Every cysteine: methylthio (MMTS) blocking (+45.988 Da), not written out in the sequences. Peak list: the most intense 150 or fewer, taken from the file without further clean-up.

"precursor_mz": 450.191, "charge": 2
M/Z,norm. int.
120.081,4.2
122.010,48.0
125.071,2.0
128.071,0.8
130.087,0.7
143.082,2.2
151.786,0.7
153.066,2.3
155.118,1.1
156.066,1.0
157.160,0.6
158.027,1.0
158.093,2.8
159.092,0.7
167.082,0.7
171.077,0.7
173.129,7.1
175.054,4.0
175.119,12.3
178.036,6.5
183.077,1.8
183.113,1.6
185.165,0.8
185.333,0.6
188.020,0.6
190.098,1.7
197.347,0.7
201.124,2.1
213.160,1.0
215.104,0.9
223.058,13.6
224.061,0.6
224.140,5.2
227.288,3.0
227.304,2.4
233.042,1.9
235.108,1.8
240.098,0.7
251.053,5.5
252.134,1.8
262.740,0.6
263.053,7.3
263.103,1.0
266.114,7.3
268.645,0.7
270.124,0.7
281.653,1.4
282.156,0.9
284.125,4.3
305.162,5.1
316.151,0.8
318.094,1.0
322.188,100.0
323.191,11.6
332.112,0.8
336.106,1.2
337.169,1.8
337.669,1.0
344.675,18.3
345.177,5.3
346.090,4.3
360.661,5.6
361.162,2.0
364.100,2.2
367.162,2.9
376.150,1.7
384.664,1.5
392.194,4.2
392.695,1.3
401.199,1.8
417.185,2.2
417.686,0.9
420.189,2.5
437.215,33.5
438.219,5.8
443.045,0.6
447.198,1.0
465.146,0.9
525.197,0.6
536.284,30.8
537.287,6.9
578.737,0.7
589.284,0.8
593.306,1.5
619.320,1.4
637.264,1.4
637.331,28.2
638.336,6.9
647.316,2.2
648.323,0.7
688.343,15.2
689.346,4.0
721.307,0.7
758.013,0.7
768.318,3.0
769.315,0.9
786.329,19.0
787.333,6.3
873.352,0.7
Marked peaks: 175.12 y1+, 322.19 y2+, 437.22 y3+, 536.28 y4+, 268.65 y4++, 637.33 y5+, 786.33 y6+, 263.05 b2+, 364.10 b3+, 158.09 y1-NH3+, 305.16 y2-NH3+, 420.19 y3-NH3+, 619.32 y5-H2O+, 768.32 y6-H2O+, 384.66 y6-H2O++, 346.09 b3-H2O+, 336.11 a3+, 173.13 internal TV-CO, 183.11 internal TV-H2O, 201.12 internal TV, 215.10 internal VD, 223.06 internal CT-CO, 233.04 internal CT-H2O, 235.11 internal DF-CO, 251.05 internal CT, 263.10 internal DF, 316.15 internal TVD, 465.15 internal CTVD, 120.08 Imm-F, 224.06 internal CT-CO 13C, 323.19 y2+ 13C, 438.22 y3+ 13C, 537.29 y4+ 13C, 638.34 y5+ 13C, 769.32 y6-H2O+ 13C, 787.33 y6+ 13C
Shortlist:
- [Acetyl]-ACTVDFR, 99%
Modifications: acetylation on the N-terminus
Molecular formula: C37H58N10O12S2
Calculated monoisotopic mass: 898.3677 Da
Share of listed intensity explained: 64%
Cleavages seen: 6 of 6
Stretches of unproven order: none

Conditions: The sample is from Arabidopsis thaliana. The sample: strain: Col-0; material: seedlings, 7-day-old; extract: streptavidin pull-down of biotinylated proteins, on-bead trypsin digest. Protease for the digest: trypsin. Instrument: Orbitrap Exploris 480 (fragmentation by HCD).